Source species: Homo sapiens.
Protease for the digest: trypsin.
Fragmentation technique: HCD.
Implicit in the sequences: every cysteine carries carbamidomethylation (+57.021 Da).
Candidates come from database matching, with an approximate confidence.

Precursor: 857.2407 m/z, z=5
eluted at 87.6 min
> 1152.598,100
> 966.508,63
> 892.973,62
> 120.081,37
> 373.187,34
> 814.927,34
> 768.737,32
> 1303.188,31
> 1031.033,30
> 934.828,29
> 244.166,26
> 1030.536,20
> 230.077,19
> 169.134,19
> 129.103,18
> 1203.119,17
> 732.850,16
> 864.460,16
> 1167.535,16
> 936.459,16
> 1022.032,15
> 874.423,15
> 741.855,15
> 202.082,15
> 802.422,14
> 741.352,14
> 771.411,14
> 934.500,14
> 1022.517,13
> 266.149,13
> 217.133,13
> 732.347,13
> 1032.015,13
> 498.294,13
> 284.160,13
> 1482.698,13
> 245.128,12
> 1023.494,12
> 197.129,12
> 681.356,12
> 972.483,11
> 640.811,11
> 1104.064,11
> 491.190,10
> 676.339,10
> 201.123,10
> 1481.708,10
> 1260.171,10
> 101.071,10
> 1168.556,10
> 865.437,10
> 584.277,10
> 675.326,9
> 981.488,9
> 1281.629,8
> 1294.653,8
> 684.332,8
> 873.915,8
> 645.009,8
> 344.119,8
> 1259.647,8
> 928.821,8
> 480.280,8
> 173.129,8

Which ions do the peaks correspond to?
244.166: y2 +PK, 771.411: y13^2, 814.927: y14^2 +S, 864.460: y15^2 +V, 892.973: y16^2 +G, 966.508: y17^2 +F, 1030.536: y18^2 +Q, 1104.064: y19^2 +F, 1152.598: y20^2 +P, 768.737: y20^3, 1203.119: y21^2 +T, 802.422: y21^3, 1259.647: y22^2 +L, 1303.188: y23^2 +S, 934.500: y25^3 +PV, 230.077: b2 +ND, 344.119: b3 +N, 491.190: b4 +F, 936.459: b8, 1023.494: b9 +S, 1167.535: b11 +SG, 584.277: b11^2, 640.811: b12^2 +L, 684.332: b13^2 +S, 1481.708: b14 +N, 741.352: b14^2, 129.103: y1-H2O, 1022.032: y18-NH3^2, 1294.653: y23-NH3^2, 675.326: b13-H2O^2, 732.347: b14-H2O^2, 732.850: b14-NH3^2, 873.915: b17-H2O^2, 874.423: b17-NH3^2, 981.488: b19-NH3^2, 202.082: a2, 169.134: int PV-CO, 173.129: int LS-CO, 197.129: int PV, 201.123: int LS, 217.133: int PF-CO, 245.128: int PF, 266.149: int PVS-H2O, 284.160: int PVS, 373.187: int PFQ, 498.294: int PVSLT, 101.071: immonium Q, 120.081: immonium F, 741.855: b14^2+i, 934.828: y25^3+i, 1031.033: y18^2+i

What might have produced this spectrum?
* NDNFKFGLSSGLSNPVSLTPFQFGVSNLGQEEKKEELPK [0.99]

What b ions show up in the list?
b2, b3, b4, b8, b9, b11, b12, b13 and b14.

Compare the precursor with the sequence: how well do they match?
The mass error is +1.8 ppm, as the calculated m/z is 857.2391.

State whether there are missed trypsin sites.
3, located after K5, K33 and K34.